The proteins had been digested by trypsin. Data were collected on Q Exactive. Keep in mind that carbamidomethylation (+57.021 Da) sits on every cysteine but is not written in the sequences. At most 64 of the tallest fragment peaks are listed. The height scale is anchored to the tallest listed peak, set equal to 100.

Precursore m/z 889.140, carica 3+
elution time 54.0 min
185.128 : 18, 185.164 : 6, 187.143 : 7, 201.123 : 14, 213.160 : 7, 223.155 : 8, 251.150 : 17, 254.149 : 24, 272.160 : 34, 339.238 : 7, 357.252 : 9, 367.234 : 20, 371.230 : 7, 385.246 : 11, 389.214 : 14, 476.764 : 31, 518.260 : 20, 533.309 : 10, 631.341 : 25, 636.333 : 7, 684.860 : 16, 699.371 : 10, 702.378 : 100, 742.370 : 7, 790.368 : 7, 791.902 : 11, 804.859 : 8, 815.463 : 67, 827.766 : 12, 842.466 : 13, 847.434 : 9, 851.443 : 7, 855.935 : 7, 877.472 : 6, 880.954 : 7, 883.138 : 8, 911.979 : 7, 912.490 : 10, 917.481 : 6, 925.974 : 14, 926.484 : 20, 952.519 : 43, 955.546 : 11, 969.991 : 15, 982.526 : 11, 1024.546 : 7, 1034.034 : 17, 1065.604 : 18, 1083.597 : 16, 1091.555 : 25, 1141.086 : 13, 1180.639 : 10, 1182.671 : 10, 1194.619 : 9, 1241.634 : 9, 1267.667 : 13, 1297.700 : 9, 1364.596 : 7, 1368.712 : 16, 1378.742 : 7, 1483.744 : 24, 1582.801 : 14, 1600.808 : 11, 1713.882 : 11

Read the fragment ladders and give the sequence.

Precursor: m/z 889.140; charge: 3+; neutral mass: 2664.398 Da.

Reading from the C-terminal end, the y series starts at water plus a proton (19.018):
y? 389.214: +370.196 = a gap (residues unknown)
y? 518.260: +129.046 = E
y? 631.341: +113.081 = L/I
y? 702.378: +71.037 = A
y? 815.463: +113.085 = L/I
y? 952.519: +137.056 = H
y? 1065.604: +113.085 = L/I
y? 1180.639: +115.035 = D
y? 1267.667: +87.028 = S
y? 1368.712: +101.045 = T
y? 1483.744: +115.032 = D
y? 1582.801: +99.057 = V
From the last y ion up to MH+: 1082.60 = a gap (residues unknown)

The b series goes from the N-terminus, and its starting value is a proton (1.007):
b2 185.128: +184.121 = a gap (could be A + L/I, in either order)
b3 272.160: +87.032 = S
b4 385.246: +113.086 = L/I
b? 842.466: +457.220 = a gap (residues unknown)
b? 955.546: +113.080 = L/I
b? 1083.597: +128.051 = Q
b? 1182.671: +99.074 = V
b? 1297.700: +115.029 = D
b? 1600.808: +303.108 = a gap (residues unknown)
b? 1713.882: +113.074 = L/I

These singly charged ions give only part of the sequence: {184.121}SL{457.220}LQVDTSDLHLALE{370.196}. Read L as L or I.

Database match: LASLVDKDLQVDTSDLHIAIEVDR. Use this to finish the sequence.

The gap of 184.121 is LA, calculated 184.121.
The gap of 457.220 is VDKD, calculated 457.217.
The gap of 370.196 is VDR, calculated 370.196.
Total: 2664.397 Da calculated, 2664.398 Da from the precursor.

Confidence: confident
Assignments: 702.378 [y6], 815.463 [y7], 952.519 [y8], 272.160 [b3], 476.764 [y8^2+], 1091.555 [y19^2+], 631.341 [y5], 1483.744 [y13], 254.149 [b3-H2O], 518.260 [y4], 367.234 [b4-H2O], 926.484 [b17^2+ isotope], 1065.604 [y9], 185.128 [b2], 1034.034 [y18^2+], 251.150 [internal-LH], 1368.712 [y12], 1083.597 [b10], 684.860 [y12^2+], 969.991 [y17^2+], 201.123 [internal-SL], 1582.801 [y14], 389.214 [y3], 925.974 [b17^2+], 1267.667 [y11], 842.466 [b8], 1141.086 [y20^2+], 827.766 [y22^3+], 1713.882 [b16], 955.546 [b9], 791.902 [y14^2+], 1600.808 [b15], 982.526 [b18^2+], 385.246 [b4], 1180.639 [y10], 1182.671 [b11], 533.309 [y9^2+], 357.252 [a4], 1297.700 [b12], 883.138 [p-H2O^3+], 223.155 [internal-LH-CO], 742.370 [y13^2+], 855.935 [y15^2+], 371.230 [internal-ASLV], 213.160 [internal-LV], 851.443 [y23^3+], 185.164 [internal-LV-CO]